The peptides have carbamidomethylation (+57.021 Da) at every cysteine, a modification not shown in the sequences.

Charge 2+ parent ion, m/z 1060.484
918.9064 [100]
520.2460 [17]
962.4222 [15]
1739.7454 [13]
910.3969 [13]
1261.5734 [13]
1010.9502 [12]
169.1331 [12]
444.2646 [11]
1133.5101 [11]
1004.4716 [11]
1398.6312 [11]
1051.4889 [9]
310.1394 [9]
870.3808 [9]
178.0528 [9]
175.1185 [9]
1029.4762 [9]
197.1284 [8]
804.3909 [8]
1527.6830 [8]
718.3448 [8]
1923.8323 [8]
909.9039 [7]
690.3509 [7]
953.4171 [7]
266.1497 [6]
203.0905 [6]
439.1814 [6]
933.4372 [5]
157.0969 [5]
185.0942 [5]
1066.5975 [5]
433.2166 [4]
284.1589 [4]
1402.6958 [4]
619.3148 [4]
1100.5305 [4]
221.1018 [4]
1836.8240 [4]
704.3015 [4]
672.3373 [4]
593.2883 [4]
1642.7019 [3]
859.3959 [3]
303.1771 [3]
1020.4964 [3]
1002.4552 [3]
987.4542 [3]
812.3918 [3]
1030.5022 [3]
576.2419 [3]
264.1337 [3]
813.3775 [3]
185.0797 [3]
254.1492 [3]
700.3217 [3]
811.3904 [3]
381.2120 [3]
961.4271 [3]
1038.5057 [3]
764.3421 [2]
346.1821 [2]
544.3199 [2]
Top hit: VPSPPDEHQEAENAVSSGNR
Match probability: 0.99
Formula: C86H134N28O35 | Matched intensity: 75% | Bond coverage: 18 of 19 | Organism: Homo sapiens
Peak identities: 169.13 [a2], 175.12 [y1], 197.13 [b2], 266.15 [b3-H2O], 284.16 [b3], 310.14 [internal-PPD], 346.18 [y3], 381.21 [b4], 433.22 [y4], 439.18 [internal-PPDE], 520.25 [y5], 576.24 [internal-PPDEH], 593.29 [b6], 619.31 [y6], 672.34 [y7-H2O], 690.35 [y7], 704.30 [internal-PPDEHQ], 764.34 [y14++], 804.39 [y8], 859.40 [b8], 870.38 [y16++], 909.90 [y17-H2O++], 910.40 [y17-NH3++], 918.91 [y17++], 933.44 [y9], 953.42 [y18-H2O++], 962.42 [y18++], 987.45 [b9], 1004.47 [y10], 1010.95 [y19++], 1133.51 [y11], 1261.57 [y12], 1398.63 [y13], 1527.68 [y14], 1642.70 [y15], 1739.75 [y16], 1923.83 [y18]

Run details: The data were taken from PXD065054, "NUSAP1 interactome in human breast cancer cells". Organism: Homo sapiens. Conditions of this sample: strain: MDA-MB-231; material: cell lysate; genotype: stable Flag-NUSAP1 expression; health: triple-negative breast cancer; treatment: MG132; dose: 10 µM; time: 6 h; extract: anti-Flag immunoprecipitation. Protease: trypsin. The measurements used Q Exactive HF as the mass spectrometer and HCD for fragmentation.